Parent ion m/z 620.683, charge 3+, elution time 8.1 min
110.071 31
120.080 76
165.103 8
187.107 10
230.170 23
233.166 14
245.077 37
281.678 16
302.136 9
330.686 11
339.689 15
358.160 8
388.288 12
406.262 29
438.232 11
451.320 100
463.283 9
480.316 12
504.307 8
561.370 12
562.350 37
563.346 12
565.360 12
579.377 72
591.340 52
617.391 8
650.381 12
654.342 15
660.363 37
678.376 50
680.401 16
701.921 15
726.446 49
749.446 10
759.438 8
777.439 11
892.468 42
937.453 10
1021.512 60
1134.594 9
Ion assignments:
y1	451.320
y2	579.377
y3	726.446
b1	406.262
b2	463.283
b3	591.340
b4	678.376
b5	777.439
b6	892.468
b7	1021.512
b8	1134.594
y2-H2O	561.370
y2-NH3	562.350
y2-NH3++	281.678
b4-H2O	660.363
b5-H2O	759.438
a3	563.346
a4	650.381
a5	749.446
SV internal	187.107
DE internal	245.077
SVD internal	302.136
DEL internal	358.160
immonium F	120.080
Call: [TMTpro]-TGQSVDELFQK[TMTpro] (very strong, 99%)
Modified residues: a TMTpro tag on the N-terminus and a TMTpro tag on K11
Calculated mass: 1859.0286 Da
Backbone bonds with an ion: 10 of 10
Protein match: Ras-related protein Rab-24 (RAB24, Q969Q5)
Residues: 157-167

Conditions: The analysed material came from Homo sapiens. Sample details: run type: fraction series; material: spinal cord tissue; extract: high-pH reversed-phase peptide fraction; fraction: 86. Enzyme used for proteolysis: trypsin. Precursors were fragmented using HCD; instrument: Orbitrap Astral.